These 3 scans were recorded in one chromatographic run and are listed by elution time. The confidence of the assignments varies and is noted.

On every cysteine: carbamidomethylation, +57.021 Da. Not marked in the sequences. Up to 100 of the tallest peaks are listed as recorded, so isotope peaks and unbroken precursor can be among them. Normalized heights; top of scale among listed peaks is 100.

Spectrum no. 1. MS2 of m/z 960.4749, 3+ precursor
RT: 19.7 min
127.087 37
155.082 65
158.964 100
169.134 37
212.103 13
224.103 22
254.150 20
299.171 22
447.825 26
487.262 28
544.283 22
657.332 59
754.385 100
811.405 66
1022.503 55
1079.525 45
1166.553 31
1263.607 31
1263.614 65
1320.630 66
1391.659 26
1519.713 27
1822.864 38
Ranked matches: {"GP(ox)KGENGPVGPTGPVGAAGPSGPNGPP(ox)GPAGSR": "very low, 10%", "GPKGENGPVGP(ox)TGPVGAAGPSGPNGPP(ox)GPAGSR": "very low, 5%", "GPKGENGPVGPTGP(ox)VGAAGPSGPNGPP(ox)GPAGSR": "very low, 5%", "GPKGENGP(ox)VGPTGPVGAAGPSGPNGPP(ox)GPAGSR": "very low, 5%"}
Observed mass: 2878.403 Da
What each peak is for the first candidate: 127.09 [int(GP-CO)] | 155.08 [int(GP)] | 212.10 [int(PN)] | 254.15 [int(GPV)] | 299.17 [b3] | 487.26 [y5] | 544.28 [y6] | 657.33 [y7] | 754.39 [y8] | 811.41 [y9] | 1022.50 [y11] | 1079.53 [y12] | 1166.55 [y13] | 1263.61 [y14] | 1320.63 [y15] | 1391.66 [y16] | 1519.71 [y18]

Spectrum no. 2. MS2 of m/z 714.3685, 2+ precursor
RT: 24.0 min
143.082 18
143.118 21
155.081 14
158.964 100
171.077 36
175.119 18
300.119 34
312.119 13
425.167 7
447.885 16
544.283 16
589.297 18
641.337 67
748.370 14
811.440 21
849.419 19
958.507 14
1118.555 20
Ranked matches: {"GLP(ox)GEFGLP(ox)GPAGAR": "very low, 25%", "GLP(ox)GEFGLPGP(ox)AGAR": "very low, 10%"}
Observed mass: 1426.722 Da
What each peak is for the first candidate: 143.12 [a2] | 175.12 [y1] | 300.12 [int(P(ox)GE)] | 544.28 [y11²⁺] | 641.34 [y7] | 811.44 [y9] | 958.51 [y10]

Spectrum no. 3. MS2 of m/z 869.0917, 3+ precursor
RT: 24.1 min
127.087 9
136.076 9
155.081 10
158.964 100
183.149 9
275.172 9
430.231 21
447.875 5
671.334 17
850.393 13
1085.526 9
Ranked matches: {"GSDGSVGPVGPAGPIGSAGPP(ox)GFP(ox)GAP(ox)GP(ox)K": "very low, 35%"}
Observed mass: 2604.253 Da
What each peak is: 430.23 [y4] | 671.33 [y7] | 1085.53 [y11]

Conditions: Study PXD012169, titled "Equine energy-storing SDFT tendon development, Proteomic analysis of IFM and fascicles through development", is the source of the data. Sample origin: Equus caballus. Sample conditions: material: superficial digital flexor tendon interfascicular matrix; time: 0 days (not weight-bearing). The proteins were cleaved with trypsin. The experiment used Q Exactive as its mass spectrometer.